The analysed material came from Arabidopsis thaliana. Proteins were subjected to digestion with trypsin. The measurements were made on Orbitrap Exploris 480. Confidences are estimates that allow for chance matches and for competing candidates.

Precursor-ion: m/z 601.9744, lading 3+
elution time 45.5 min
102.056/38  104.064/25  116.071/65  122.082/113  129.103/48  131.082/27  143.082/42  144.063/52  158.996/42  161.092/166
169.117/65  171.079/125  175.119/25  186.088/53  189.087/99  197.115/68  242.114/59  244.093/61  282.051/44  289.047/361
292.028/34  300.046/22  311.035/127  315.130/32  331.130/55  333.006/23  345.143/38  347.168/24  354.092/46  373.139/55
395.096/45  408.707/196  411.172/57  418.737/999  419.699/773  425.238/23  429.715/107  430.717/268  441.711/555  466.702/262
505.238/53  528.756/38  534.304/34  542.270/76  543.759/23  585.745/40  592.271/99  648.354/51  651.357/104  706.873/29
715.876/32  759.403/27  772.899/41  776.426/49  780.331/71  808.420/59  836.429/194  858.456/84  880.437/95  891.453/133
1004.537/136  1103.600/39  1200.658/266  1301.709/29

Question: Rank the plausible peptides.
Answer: TSANETPVLDQNASTKK
Reliability: 0.99
Runners-up: none found

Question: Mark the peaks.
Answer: 776.43 = y7 | 891.45 = y8 | 1004.54 = y9 | 1103.60 = y10 | 1200.66 = y11 | 1301.71 = y12 | 651.36 = y12++ | 715.88 = y13++ | 772.90 = y14++ | 808.42 = y15++ | 189.09 = b2 | 129.10 = y1-H2O | 759.40 = y7-NH3 | 706.87 = y13-H2O++ | 171.08 = b2-H2O | 242.11 = b3-H2O | 161.09 = a2 | 102.06 = immonium E

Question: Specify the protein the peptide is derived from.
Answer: ATP-dependent helicase BRM (BRM, Q6EVK6), residues 396 to 412 (shared; other genes: 3).

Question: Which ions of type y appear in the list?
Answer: y7, y8, y9, y10, y11, y12, y13, y14 and y15.